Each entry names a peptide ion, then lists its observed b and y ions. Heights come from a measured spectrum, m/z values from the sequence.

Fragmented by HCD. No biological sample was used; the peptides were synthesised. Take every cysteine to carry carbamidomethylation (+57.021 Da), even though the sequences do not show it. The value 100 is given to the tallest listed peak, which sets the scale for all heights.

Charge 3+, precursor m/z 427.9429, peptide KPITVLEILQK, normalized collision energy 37
147.113 29 y1
194.631 1 y3^2
226.155 25 b2
251.173 2 y4^2
270.181 1 b5^2
275.171 37 y2
339.239 46 b3
388.255 54 y3
440.287 53 b4
501.340 32 y4
504.329 5 b9^2
539.355 100 b5
630.382 32 y5
652.439 19 b6
743.466 8 y6
781.482 9 b7
894.566 2 b8

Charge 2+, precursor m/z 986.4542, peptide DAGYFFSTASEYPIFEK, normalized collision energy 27
244.093 46 b3
407.156 37 b4
423.224 21 y3
554.225 23 b5
633.361 100 y5
701.293 22 b6
796.424 54 y6
925.467 21 y7
1012.499 48 y8
1083.536 46 y9
1184.583 40 y10
1271.615 74 y11
1418.684 64 y12
1565.752 55 y13

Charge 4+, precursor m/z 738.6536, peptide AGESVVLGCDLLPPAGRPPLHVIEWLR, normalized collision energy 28
129.066 2 b2
175.119 1 y1
258.108 5 b3
318.184 1 y7^3
345.140 4 b4
444.209 7 b5
474.282 1 y3
476.772 1 y7^2
543.277 7 b6
547.651 3 y14^3
580.002 57 y15^3
603.325 1 y4
617.697 1 y16^3
656.361 5 b7
713.383 1 b8
736.928 1 y12^2
747.077 1 y19^3
766.084 4 y20^3
803.779 5 y21^3
815.477 1 y6
820.973 12 y14^2
836.802 5 y22^3
869.499 100 y15^2
873.413 1 b9
898.835 1 y24^3
926.041 9 y16^2
982.583 2 y17^2
988.440 2 b10
1040.097 2 y18^2
1101.525 3 b11
1120.112 1 y19^2
1148.623 3 y20^2
1214.609 1 b12
1259.726 1 y10

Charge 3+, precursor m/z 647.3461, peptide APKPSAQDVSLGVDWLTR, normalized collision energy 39
169.097 12 b2
175.119 36 y1
276.167 15 y2
297.192 10 b3
340.690 2 b7^2
389.251 15 y3
394.245 1 b4
398.203 16 b8^2
447.738 2 b9^2
481.277 6 b5
491.254 2 b10^2
552.314 11 b6
575.330 89 y4
680.373 9 b7
690.357 44 y5
789.425 17 y6
795.400 36 b8
846.447 100 y7
894.468 4 b9
959.531 24 y8
981.500 9 b10
1046.563 40 y9
1094.584 1 b11
1145.631 2 y10
1151.605 3 b12
1260.658 2 y11

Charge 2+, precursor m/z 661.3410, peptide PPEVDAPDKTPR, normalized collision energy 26
195.113 2 b2
272.172 3 y2
324.155 9 b3
423.224 7 b4
499.767 3 y9^2
501.314 45 y4
538.251 27 b5
564.288 11 y10^2
609.288 11 b6
612.815 100 y11^2
713.394 18 y6
784.431 26 y7
821.368 35 b8
899.458 15 y8
998.527 13 y9
1127.569 9 y10
1224.622 8 y11

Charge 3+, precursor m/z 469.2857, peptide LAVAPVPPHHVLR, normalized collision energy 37
175.119 27 y1
185.128 47 b2
262.669 6 y4^2
284.197 12 b3
288.203 5 y2
331.198 41 y5^2
379.725 39 y6^2
387.271 8 y3
428.251 100 y7^2
524.330 25 y4
661.389 19 y5
758.442 34 y6
855.495 62 y7
954.563 7 y8
1051.616 6 y9

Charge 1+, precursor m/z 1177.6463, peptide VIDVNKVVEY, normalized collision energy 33
213.160 11 b2
311.124 1 y2
328.187 65 b3
427.255 22 b4
541.298 24 b5
637.356 13 y5
669.393 35 b6
768.461 100 b7
867.530 33 b8
965.494 2 y8
996.572 10 b9

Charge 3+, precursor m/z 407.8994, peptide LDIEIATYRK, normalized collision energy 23
147.113 12 y1
229.118 18 b2
376.227 8 y6^2
440.748 16 y7^2
471.245 5 b4
497.290 57 y8^2
554.803 100 y9^2
567.325 10 y4
638.362 16 y5
751.446 10 y6
880.489 5 y7

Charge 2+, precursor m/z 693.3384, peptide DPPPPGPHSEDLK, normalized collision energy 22
147.113 1 y1
213.087 4 b2
260.197 4 y2
310.140 4 b3
407.193 1 b4
490.246 1 y9^2
538.772 3 y10^2
587.299 59 y11^2
591.298 1 y5
620.286 1 b12^2
635.825 100 y12^2
882.432 1 y8
979.484 3 y9
1011.453 1 b10
1076.537 7 y10
1126.480 3 b11
1173.590 8 y11
1239.564 1 b12

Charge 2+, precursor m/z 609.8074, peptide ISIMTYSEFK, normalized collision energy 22
147.113 7 y1
201.123 68 b2
294.181 11 y2
314.207 27 b3
423.224 4 y3
445.248 11 b4
453.207 3 y7^2
509.749 37 y8^2
510.256 31 y4
546.296 4 b5
673.319 29 y5
709.359 1 b6
774.367 81 y6
905.407 100 y7
1018.491 69 y8
1105.523 52 y9

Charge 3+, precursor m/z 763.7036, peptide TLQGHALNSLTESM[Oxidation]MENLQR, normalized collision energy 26
175.119 55 y1
215.139 33 b2
303.178 49 y2
343.198 10 b3
416.262 18 y3
461.741 48 b9^2
469.215 11 y7^2
530.305 52 y4
568.807 13 b11^2
659.347 98 y5
676.844 21 b13^2
721.399 41 b7
835.442 36 b8
922.474 90 b9
937.423 82 y7
937.425 82 b17^2
1024.455 100 y8
1035.558 64 b10
1153.498 69 y9
1254.545 67 y10
1265.648 19 b12

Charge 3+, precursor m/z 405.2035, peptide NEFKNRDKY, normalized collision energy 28
182.081 26 y1
244.093 10 b2
310.176 15 y2
348.177 12 y5^2
412.225 16 y6^2
452.717 7 b7^2
485.759 100 y7^2
550.280 51 y8^2
695.347 13 y5

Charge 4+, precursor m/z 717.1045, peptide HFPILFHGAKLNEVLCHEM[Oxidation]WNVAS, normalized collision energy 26
106.050 11 y1
177.087 36 y2
276.155 2 y3
285.135 89 b2
446.745 3 b7^2
495.271 1 b4
510.774 1 b9^2
535.296 5 b14^3
572.991 2 b15^3
574.822 1 b10^2
608.355 3 b5
688.385 2 b12^2
715.035 6 b18^3
752.907 3 b13^2
755.424 6 b6
764.047 16 b19^3
826.073 15 b20^3
864.088 100 b21^3
897.110 42 b22^3
920.789 3 b23^3
938.998 2 b16^2
1145.567 3 b19^2
1238.606 2 b20^2
1295.628 2 b21^2

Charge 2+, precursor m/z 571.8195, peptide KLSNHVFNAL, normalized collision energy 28
132.102 11 y1
203.139 17 y2
242.186 4 b2
290.664 6 b5^2
317.182 10 y3
329.218 2 b3
340.198 10 b6^2
413.732 12 b7^2
443.261 2 b4
464.250 7 y4
470.754 71 b8^2
506.272 100 b9^2
580.320 20 b5
679.389 29 b6
700.378 2 y6
814.421 1 y7
826.457 18 b7
901.453 9 y8
940.500 10 b8
1011.537 6 b9
1014.537 6 y9